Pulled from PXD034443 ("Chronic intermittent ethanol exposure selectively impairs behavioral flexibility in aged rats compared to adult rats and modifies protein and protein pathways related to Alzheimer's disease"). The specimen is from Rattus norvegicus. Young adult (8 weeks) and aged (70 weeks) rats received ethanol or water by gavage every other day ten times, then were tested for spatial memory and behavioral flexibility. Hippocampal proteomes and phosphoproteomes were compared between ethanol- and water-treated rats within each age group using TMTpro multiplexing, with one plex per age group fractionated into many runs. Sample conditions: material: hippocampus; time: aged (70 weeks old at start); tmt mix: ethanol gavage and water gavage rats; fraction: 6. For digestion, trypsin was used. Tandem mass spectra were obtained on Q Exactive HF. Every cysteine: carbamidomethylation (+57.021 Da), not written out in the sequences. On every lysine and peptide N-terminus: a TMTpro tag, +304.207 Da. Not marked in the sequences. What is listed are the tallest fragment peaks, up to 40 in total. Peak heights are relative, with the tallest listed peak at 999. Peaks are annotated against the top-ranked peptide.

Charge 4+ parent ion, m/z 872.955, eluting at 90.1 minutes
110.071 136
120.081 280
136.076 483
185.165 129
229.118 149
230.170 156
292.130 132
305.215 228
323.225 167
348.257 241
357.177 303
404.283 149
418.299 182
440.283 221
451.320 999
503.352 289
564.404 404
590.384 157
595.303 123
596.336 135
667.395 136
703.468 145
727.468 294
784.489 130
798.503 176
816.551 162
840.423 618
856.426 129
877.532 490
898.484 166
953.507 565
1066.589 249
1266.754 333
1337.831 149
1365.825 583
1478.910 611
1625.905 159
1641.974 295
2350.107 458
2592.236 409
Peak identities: 136.076 [Imm-Y]; 229.118 [internal EV]; 292.130 [internal QY]; 305.215 [cleaved tag]; 357.177 [internal NIE]; 440.283 [a1+]; 451.320 [y1+]; 564.404 [y2+]; 727.468 [y3+]; 798.503 [y4+]; 840.423 [b4+]; 953.507 [b5+]; 1066.589 [b6+]; 2350.107 [b16+]; 2592.236 [b18+]
ID: YWGEIISQQYNYDRDNIEVAYLK (fairly confident)
Modified residues: only the fixed ones | Theoretical neutral mass: 3487.7909 Da | Cleavages seen: 9 of 22 | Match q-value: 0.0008 | Protein's organism: Rattus norvegicus | Observed mass: 3487.791 Da | Order not fixed by the main ion series: Y1-E4, S7-N16, I17-E18